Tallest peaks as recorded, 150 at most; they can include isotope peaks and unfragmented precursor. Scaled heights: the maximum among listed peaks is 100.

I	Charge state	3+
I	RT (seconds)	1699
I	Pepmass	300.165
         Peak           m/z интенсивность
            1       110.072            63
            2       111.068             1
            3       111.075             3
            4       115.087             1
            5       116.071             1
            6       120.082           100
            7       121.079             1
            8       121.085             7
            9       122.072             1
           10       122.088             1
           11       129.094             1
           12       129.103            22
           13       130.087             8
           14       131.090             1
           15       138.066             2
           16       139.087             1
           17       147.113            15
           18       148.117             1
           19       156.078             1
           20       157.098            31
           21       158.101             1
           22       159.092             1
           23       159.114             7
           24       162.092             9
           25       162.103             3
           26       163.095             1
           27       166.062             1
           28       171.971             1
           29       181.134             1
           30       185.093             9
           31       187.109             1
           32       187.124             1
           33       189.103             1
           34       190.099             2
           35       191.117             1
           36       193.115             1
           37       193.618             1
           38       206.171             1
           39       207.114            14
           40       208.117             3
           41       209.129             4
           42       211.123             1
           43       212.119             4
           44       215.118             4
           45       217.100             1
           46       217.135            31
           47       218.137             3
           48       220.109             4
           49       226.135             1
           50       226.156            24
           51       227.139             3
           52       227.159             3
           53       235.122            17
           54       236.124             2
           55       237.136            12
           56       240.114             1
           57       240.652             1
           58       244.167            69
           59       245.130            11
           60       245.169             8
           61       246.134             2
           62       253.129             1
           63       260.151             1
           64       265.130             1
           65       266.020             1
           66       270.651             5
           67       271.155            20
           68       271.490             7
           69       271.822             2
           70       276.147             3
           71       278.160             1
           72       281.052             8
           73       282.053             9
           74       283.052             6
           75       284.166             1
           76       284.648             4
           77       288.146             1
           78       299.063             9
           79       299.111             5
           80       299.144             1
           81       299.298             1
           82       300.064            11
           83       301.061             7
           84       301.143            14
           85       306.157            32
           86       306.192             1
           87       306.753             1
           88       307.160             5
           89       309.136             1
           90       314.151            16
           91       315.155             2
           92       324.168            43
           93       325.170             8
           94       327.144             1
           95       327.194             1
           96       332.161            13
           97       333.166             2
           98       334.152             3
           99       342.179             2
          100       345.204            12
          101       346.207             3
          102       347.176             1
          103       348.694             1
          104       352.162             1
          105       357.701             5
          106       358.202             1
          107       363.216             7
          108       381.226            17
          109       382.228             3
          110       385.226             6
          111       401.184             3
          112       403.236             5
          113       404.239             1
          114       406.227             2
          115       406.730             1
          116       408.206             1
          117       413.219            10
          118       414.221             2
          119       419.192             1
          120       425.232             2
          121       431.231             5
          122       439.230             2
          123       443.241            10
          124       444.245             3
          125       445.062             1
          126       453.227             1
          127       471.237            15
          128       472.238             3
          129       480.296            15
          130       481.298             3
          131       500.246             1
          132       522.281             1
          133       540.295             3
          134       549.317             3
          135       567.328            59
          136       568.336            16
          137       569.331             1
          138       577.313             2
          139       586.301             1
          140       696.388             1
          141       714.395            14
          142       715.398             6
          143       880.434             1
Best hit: SPFSVHPK - 99%
Explained intensity: 77%
Protein match: DNA primase small subunit (PRIM1, P49642)
Residues whose order the peaks leave open: none
Labelled peaks: 110.072 H immonium, 111.075 H immonium iso1, 120.082 F immonium, 121.085 F immonium iso1, 122.088 F immonium iso2, 129.103 y1-H2O, 130.087 y1-NH3, 131.090 y1-NH3 iso1, 147.113 y1, 148.117 y1 iso1, 157.098 a2, 158.101 a2 iso1, 159.114 int. SV-CO, 185.093 b2, 187.109 int. SV, 191.117 y3++, 217.135 int. PF-CO, 218.137 int. PF-CO iso1, 226.156 y2-H2O, 227.139 y2-NH3, 227.159 y2-H2O iso1, 235.122 int. HP, 236.124 int. HP iso1, 237.136 int. VH, 240.652 y4++, 244.167 y2, 245.130 int. PF, 245.169 y2 iso1, 246.134 int. PF iso1, 271.155 y7+++, 271.490 y7+++ iso1, 271.822 y7+++ iso2, 284.166 y5++, 306.157 int. SVH-H2O, 307.160 int. SVH-H2O iso1, 314.151 b3-H2O, 315.155 b3-H2O iso1, 324.168 int. SVH, 325.170 int. SVH iso1, 332.161 b3, 333.166 b3 iso1, 348.694 y6-H2O++, 357.701 y6++, 358.202 y6++ iso1, 363.216 y3-H2O, 381.226 y3, 382.228 y3 iso1, 401.184 b4-H2O, 406.227 y7++, 406.730 y7++ iso1, 419.192 b4, 431.231 int. PFSV, 471.237 int. FSVH, 472.238 int. FSVH iso1, 480.296 y4, 481.298 y4 iso1, 549.317 y5-H2O, 567.328 y5, 568.336 y5 iso1, 696.388 y6-H2O, 714.395 y6, 715.398 y6 iso1

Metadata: This sample is of Homo sapiens origin. Proteolysis: trypsin. Method used for fragmentation: HCD.